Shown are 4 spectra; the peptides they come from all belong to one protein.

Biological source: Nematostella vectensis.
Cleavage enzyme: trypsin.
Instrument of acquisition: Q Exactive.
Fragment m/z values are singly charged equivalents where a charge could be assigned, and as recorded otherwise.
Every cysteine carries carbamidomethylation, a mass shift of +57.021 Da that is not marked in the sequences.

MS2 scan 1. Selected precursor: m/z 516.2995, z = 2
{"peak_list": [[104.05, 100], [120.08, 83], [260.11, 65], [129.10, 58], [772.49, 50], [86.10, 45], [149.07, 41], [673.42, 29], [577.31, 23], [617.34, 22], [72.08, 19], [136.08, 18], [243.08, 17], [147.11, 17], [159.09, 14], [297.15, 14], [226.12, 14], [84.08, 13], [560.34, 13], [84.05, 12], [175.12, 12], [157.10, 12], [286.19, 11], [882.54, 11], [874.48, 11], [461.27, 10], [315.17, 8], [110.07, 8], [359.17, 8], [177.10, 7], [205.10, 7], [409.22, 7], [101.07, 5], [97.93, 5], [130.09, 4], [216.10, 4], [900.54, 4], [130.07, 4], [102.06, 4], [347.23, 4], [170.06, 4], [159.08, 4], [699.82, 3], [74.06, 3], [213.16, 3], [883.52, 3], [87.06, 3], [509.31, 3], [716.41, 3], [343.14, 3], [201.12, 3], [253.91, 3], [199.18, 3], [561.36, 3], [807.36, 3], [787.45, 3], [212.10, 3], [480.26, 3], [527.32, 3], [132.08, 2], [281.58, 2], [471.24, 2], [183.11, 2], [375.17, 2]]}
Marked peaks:
147.11: y1
347.23: y3
461.27: y4
560.34: y5
673.42: y6
772.49: y7
900.54: y8
260.11: b2
359.17: b3
129.10: y1-18
130.09: y1-17
882.54: y8-18
883.52: y8-17
243.08: b2-17
183.11: int TV-18
201.12: int TV
213.16: int VL
216.10: int NT
297.15: int VNT-18
315.17: int VNT
72.08: immonium V
74.06: immonium T
84.05: immonium Q-17
84.08: immonium K-17
86.10: immonium L/I
87.06: immonium N
101.07: immonium Q
104.05: immonium M
Peptide call: MQVLVNTVK
How sure: 0.99

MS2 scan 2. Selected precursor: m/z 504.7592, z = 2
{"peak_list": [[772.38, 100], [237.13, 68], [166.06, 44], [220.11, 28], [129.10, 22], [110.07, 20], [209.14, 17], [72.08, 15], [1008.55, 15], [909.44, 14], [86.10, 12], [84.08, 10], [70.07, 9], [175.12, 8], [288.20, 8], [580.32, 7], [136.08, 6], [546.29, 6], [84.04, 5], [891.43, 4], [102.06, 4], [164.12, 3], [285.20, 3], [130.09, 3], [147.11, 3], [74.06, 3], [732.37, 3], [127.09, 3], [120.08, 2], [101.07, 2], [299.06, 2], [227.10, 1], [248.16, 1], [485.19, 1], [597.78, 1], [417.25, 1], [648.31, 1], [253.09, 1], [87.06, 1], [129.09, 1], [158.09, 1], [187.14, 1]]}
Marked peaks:
175.12: y1
288.20: y2
417.25: y3
546.29: y4
772.38: y6
909.44: y7
237.13: b2
158.09: y1-17
891.43: y7-18
209.14: a2
227.10: int PE
485.19: int PEEE
70.07: immonium P
72.08: immonium V
84.04: immonium E-18
86.10: immonium L/I
102.06: immonium E
110.07: immonium H
Peptide call: VHPEEELR
How sure: 0.99

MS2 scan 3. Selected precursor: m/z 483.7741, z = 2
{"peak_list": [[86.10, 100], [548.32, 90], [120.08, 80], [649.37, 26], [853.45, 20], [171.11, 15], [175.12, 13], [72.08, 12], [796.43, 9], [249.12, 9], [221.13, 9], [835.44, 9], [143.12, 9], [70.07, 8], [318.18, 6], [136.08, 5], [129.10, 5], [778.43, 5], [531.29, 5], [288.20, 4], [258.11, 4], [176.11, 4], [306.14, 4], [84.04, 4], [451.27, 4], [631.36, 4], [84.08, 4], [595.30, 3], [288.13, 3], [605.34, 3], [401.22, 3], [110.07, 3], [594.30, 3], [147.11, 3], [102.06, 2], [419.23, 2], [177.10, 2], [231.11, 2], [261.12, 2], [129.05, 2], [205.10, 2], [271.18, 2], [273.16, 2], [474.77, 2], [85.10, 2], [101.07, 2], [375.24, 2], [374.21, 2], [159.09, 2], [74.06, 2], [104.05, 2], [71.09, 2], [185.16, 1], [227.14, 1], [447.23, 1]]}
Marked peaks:
175.12: y1
288.20: y2
451.27: y3
548.32: y4
649.37: y5
796.43: y6
853.45: y7
171.11: b2
318.18: b3
419.23: b4
271.18: y2-17
531.29: y4-17
631.36: y5-18
778.43: y6-18
835.44: y7-18
401.22: b4-18
143.12: a2
474.77: precursor-18(2+)
177.10: int GF-28
205.10: int GF
221.13: int FT-28
231.11: int FT-18
249.12: int FT
261.12: int PY
288.13: int GFT-18
306.14: int GFT
374.21: int PYL
70.07: immonium P
74.06: immonium T
86.10: immonium L/I
120.08: immonium F
136.08: immonium Y
Peptide call: LGFTPYLR
How sure: 0.99

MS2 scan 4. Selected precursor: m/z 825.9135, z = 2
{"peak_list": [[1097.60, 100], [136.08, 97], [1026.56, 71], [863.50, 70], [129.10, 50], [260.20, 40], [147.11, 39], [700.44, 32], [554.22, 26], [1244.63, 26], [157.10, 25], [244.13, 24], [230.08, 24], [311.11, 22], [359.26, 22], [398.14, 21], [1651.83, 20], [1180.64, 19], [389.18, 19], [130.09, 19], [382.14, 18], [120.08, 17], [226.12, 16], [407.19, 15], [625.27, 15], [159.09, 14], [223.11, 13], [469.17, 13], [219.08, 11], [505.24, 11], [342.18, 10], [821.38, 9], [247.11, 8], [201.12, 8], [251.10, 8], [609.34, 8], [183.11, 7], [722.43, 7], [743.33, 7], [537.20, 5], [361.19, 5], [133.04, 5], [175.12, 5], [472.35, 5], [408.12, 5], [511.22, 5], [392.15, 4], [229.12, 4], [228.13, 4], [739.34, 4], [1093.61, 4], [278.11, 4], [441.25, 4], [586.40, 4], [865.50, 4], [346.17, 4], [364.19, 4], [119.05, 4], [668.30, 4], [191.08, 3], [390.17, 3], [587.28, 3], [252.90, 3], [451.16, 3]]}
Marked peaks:
147.11: y1
260.20: y2
359.26: y3
472.35: y4
586.40: y5
700.44: y6
863.50: y7
1026.56: y8
1097.60: y9
1244.63: y10
157.10: b1
244.13: b2
407.19: b3
554.22: b4
625.27: b5
130.09: y1-17
1180.64: y10-64
226.12: b2-18
389.18: b3-18
129.10: a1
191.08: int M(ox)A-28
219.08: int M(ox)A
223.11: int SY-28
228.13: int NL
251.10: int SY
278.11: int YN
311.11: int YM(ox)
342.18: int NNL
382.14: int YM(ox)A
392.15: int YNN
398.14: int SYM(ox)
441.25: int NNLV
469.17: int SYM(ox)A
505.24: int YNNL
136.08: immonium Y
Peptide call: (carb)-LSYM(ox)AYYNNLVLK
How sure: 0.85
Competing matches: something unlisted (0.15)

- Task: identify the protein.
  Vitellogenin (NEMVEDRAFT_v1g205229, A7S177).

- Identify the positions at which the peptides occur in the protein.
  LGFTPYLR (287-294), VHPEEELR (363-370), MQVLVNTVK (648-656), LSYMAYYNNLVLK (677-689).

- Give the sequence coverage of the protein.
  The sequence coverage is 38 of 1488 residues, equal to 3%.